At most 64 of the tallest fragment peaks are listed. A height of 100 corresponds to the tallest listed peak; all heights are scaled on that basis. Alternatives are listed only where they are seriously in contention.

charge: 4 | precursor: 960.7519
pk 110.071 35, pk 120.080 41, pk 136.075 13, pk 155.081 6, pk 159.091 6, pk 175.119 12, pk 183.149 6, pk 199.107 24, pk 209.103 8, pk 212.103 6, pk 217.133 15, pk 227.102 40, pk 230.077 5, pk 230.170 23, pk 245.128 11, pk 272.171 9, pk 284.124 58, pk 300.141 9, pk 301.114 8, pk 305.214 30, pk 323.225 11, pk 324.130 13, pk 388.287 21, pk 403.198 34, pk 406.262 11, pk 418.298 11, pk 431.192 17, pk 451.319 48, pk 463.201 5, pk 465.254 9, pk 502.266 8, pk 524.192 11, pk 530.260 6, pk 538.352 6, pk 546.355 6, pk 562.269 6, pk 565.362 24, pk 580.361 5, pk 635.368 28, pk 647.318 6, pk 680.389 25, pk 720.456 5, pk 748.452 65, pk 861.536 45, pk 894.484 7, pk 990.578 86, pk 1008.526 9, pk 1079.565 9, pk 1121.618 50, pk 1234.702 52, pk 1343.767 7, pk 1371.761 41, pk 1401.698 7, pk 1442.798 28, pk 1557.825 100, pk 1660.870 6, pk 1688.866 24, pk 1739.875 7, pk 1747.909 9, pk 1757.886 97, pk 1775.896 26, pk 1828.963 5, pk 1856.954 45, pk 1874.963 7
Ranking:
#1 [TMTpro]-TTQLIEMLHADMSVPFPEGFVIANDVDNK[TMTpro], probability 99%
Mods: a TMTpro tag on the N-terminus and a TMTpro tag on K29 | Calculated mass: 3838.9771 Da | Error: +0.4 ppm | Matched intensity: 82% | Cleavages seen: 19 of 28 | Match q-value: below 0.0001 | Species: Mus musculus | Observed mass: 3838.978 Da | Residues whose order the peaks leave open: T2-Q3, P15-I22, D25-V26
Peak annotations:
* 451.32 = y1
* 565.36 = y2
* 680.39 = y3
* 894.48 = y5
* 1008.53 = y6
* 1079.57 = y7
* 406.26 = b1
* 635.37 = b3
* 748.45 = b4
* 861.54 = b5
* 990.58 = b6
* 1121.62 = b7
* 1234.70 = b8
* 1371.76 = b9
* 1442.80 = b10
* 1557.83 = b11
* 1688.87 = b12
* 1775.90 = b13
* 1874.96 = b14
* 1757.89 = b13-H2O
* 1856.95 = b14-H2O
* 720.46 = a4
* 1343.77 = a9
* 1660.87 = a12
* 1747.91 = a13
* 199.11 = PE-CO internal
* 209.10 = HA internal
* 217.13 = PF-CO internal
* 227.10 = PE internal
* 230.08 = ND internal
* 245.13 = PF internal
* 284.12 = PEG internal
* 301.11 = AND internal
* 324.13 = HAD internal
* 431.19 = FPEG internal
* 530.26 = PEGFV internal
* 110.07 = immonium H
* 120.08 = immonium F
* 305.21 = cleaved tag

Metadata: The origin of the sample is Mus musculus. Sample details: material: chondrocytes; extract: total protein (unenriched); fraction: 09. Digested with trypsin. Measured on Orbitrap Fusion Lumos.